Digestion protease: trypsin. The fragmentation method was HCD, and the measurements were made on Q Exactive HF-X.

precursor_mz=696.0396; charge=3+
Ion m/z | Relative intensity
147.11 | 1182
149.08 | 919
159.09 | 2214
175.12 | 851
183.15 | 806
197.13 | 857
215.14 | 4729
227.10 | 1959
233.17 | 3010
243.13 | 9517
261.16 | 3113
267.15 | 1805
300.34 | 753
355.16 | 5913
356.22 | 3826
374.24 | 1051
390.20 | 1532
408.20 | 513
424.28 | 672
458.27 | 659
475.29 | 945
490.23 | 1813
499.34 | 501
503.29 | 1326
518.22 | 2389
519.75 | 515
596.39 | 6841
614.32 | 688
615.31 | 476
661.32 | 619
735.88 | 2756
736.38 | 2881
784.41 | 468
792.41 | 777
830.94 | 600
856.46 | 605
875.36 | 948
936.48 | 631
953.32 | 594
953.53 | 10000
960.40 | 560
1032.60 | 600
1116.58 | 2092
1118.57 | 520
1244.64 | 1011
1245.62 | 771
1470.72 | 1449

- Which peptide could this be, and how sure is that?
  LELFLPEQYPMEPPKVR (confidence 99%)

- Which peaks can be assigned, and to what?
  953.53 -> y8, 243.13 -> b2, 596.39 -> y5, 355.16 -> int. PEQ, 215.14 -> a2, 356.22 -> b3, 261.16 -> int. LF, 233.17 -> int. LF-CO, 736.38 -> y12^2 M+1, 735.88 -> y12^2, 518.22 -> int. PEQY, 1116.58 -> y9, 227.10 -> int. PE, 390.20 -> int. ELF, 1470.72 -> y12, 503.29 -> b4, 374.24 -> int. LFL, 1244.64 -> y10, 475.29 -> a4, 175.12 -> y1, 792.41 -> y13^2, 614.32 -> y10-NH3^2, 936.48 -> y8-NH3, 856.46 -> y7, 499.34 -> y4